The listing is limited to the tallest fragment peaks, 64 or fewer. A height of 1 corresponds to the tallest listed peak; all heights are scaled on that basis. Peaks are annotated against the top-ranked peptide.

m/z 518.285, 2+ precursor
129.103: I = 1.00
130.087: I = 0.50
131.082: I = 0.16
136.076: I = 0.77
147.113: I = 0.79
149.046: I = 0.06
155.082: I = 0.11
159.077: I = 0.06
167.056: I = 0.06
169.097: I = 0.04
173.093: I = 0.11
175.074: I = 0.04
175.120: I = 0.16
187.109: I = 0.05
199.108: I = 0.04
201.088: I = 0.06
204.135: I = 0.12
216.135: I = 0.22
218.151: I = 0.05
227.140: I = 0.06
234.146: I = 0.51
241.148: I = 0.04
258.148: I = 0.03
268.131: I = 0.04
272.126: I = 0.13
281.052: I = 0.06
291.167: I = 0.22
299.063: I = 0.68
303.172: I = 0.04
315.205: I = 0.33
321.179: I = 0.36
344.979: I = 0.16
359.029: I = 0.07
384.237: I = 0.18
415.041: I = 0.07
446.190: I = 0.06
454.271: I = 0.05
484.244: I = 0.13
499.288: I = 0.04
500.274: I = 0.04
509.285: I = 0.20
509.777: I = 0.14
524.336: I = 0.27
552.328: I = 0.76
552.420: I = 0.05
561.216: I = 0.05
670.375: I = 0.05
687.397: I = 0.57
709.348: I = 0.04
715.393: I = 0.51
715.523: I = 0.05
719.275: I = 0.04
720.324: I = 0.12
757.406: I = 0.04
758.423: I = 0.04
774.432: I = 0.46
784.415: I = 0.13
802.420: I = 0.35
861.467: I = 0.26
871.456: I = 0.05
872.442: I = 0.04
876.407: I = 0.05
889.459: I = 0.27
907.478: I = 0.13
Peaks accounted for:
| m/z | ion |
|---|---|
| 129.103 | y1-H2O |
| 130.087 | y1-NH3 |
| 136.076 | imm(Y) |
| 147.113 | y1 |
| 155.082 | internal GP |
| 169.097 | internal PA |
| 175.074 | internal SS |
| 216.135 | y2-H2O |
| 234.146 | y2 |
| 241.148 | b5^2 |
| 303.172 | y3-H2O |
| 321.179 | y3 |
| 384.237 | b4 |
| 484.244 | y4 |
| 509.285 | parent-H2O^2 |
| 509.777 | parent-NH3^2 |
| 524.336 | a6 |
| 552.328 | b6 |
| 687.397 | a7 |
| 709.348 | y7 |
| 715.393 | b7 |
| 774.432 | a8 |
| 784.415 | b8-H2O |
| 802.420 | b8 |
| 861.467 | a9 |
| 871.456 | b9-H2O |
| 872.442 | b9-NH3 |
| 889.459 | b9 |
Sequence: RGIGPAYSSK, probability 99%
Theoretical neutral mass: 1034.5509 Da | Share of listed intensity explained: 71% | Backbone bonds with an ion: 7 of 9 | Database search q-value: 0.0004 | Species: Arabidopsis thaliana | Observed mass: 1034.555 Da | Residues whose order the peaks leave open: R1-I3

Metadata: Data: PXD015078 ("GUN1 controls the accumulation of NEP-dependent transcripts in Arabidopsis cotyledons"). Sample from Arabidopsis thaliana. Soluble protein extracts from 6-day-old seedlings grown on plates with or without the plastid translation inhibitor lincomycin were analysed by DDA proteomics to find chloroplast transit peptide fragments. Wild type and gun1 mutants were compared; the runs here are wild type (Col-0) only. Protease used: trypsin. For these measurements the instrument was Q Exactive.